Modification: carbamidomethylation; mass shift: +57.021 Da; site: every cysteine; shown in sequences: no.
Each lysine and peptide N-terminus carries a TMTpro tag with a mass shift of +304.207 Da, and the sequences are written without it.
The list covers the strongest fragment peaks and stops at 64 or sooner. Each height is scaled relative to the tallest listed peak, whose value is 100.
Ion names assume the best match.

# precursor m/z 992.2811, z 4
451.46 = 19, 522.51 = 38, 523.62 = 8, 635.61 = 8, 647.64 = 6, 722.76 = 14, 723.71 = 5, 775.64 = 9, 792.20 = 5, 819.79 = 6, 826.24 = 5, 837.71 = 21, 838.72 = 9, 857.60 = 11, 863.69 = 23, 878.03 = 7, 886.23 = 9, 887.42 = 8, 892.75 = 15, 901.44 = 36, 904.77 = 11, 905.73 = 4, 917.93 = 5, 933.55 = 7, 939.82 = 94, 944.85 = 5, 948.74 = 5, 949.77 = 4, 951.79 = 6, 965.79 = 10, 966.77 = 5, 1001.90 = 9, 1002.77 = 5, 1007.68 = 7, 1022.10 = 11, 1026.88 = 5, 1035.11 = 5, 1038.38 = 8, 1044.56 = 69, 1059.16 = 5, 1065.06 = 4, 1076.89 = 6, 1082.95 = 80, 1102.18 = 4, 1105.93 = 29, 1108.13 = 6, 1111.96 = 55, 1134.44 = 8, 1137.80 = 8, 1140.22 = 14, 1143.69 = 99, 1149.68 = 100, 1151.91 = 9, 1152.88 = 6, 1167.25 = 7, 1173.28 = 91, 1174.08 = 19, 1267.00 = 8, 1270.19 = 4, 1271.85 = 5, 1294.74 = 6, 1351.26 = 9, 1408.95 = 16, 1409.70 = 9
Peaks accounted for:
y1 +K 451.46
y2 +A 522.51
y3 +L 635.61
y4 +S 722.76
y5 +D 837.71
y6 +Q 965.79
y7 +W 1151.91
y8 +D 1267.00
b4 775.64
b5 +E 904.77
b6 +P 1001.90
b11++ 951.79
y6-NH3 948.74
y2 isotope 523.62
y4 isotope 723.71
y5 isotope 838.72
b5 isotope 905.73
y6-NH3 isotope 949.77
y6 isotope 966.77
b6 isotope 1002.77
y7 isotope 1152.88
Proposed peptide: ILEDEPHSKDETPLCTLLDWQDSLAK (fairly high)
Modified residues: only the fixed ones
Precursor mass error: +1.0 ppm
Bonds covered: 12 of 25
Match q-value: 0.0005
Protein: AT-rich interactive domain-containing protein 1A (ARID1A, O14497)
Measured neutral mass: 3965.095 Da
Stretches of unproven order: I1-D4, H7-E11, T12-L18

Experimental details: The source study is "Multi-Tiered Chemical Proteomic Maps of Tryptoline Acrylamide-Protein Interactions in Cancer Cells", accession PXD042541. The biological material was derived from Homo sapiens. The study maps protein targets of stereochemically defined, alkyne-tagged tryptoline acrylamide electrophiles (stereoprobes) in human cancer cells. It combines protein-directed and cysteine-directed activity-based protein profiling of compound-treated cells. Each run appears to combine several compound treatments in one multiplexed sample. Sample details: strain: Ramos; material: cells. Proteins were proteolysed with trypsin. Fragmentation by CID. Low-resolution MS/MS; allow 0.5 m/z on fragment masses.